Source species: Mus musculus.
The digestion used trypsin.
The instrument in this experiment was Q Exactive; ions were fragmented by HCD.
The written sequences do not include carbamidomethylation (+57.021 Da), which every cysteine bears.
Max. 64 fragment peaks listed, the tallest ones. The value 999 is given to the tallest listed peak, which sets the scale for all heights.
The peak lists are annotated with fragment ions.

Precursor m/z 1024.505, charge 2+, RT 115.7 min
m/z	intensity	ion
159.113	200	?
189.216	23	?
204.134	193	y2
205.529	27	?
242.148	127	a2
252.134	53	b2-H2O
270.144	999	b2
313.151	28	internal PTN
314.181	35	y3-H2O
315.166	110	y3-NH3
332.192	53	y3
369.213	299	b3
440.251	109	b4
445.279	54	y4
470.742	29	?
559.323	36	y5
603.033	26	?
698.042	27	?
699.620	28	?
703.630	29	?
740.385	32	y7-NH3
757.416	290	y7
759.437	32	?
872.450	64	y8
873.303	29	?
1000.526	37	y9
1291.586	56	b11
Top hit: [Formyl]-LQVASDENYKDPTNLQGK
Chance of being right: 0.85
Modified residues: formylation on the N-terminus | Molecular formula: C87H138N24O33 | Monoisotopic mass: 2046.9858 Da | Share of listed intensity explained: 85% | Bond coverage: 10 of 17 | Organism: Mus musculus | Observed mass: 2046.995 Da | Order not fixed by the main ion series: L1-Q2, S5-Y9, P12-T13, G17-K18